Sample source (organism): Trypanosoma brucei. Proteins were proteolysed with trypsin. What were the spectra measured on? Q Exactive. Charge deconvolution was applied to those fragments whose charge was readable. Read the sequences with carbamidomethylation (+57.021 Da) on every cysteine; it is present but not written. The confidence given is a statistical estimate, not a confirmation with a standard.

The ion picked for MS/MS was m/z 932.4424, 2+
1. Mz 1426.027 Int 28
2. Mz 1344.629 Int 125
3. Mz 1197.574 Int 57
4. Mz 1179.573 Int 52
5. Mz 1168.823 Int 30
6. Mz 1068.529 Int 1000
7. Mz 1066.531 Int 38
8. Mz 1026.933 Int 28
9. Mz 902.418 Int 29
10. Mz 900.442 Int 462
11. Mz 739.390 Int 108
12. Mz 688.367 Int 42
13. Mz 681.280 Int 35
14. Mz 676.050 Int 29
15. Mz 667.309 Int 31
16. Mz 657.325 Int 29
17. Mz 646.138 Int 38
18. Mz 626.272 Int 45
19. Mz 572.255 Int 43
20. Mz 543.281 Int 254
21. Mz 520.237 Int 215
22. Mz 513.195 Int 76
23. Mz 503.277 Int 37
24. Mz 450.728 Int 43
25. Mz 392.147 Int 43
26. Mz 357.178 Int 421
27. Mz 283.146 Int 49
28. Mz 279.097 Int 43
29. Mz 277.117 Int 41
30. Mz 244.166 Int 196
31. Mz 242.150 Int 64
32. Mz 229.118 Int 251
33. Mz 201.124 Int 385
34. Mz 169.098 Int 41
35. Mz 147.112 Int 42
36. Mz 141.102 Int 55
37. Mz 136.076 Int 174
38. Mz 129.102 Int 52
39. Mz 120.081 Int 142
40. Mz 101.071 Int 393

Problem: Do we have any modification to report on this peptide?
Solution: No.

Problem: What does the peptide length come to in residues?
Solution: 16 residues.

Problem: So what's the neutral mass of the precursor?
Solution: 1862.870 Da, the result of (m/z minus 1.00728) times 2.

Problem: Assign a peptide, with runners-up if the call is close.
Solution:
#1 DLQYFEPAPDNADIQK, probability 99%

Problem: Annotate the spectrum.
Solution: 1068.529 (y10), 900.442 (y8), 357.178 (b3), 101.071 (imm. Q), 201.124 (a2), 229.118 (b2), 520.237 (b4), 136.076 (imm. Y), 120.081 (imm. F), 1344.629 (y12), 513.195 (int. PDNAD), 242.150 (int. LQ), 1197.574 (y11), 141.102 (int. PA-CO), 129.102 (y1-H2O), 1179.573 (y11-H2O), 450.728 (y8++), 688.367 (y6), 147.112 (y1), 277.117 (int. FE), 169.098 (int. PA), 503.277 (y4), 667.309 (b5)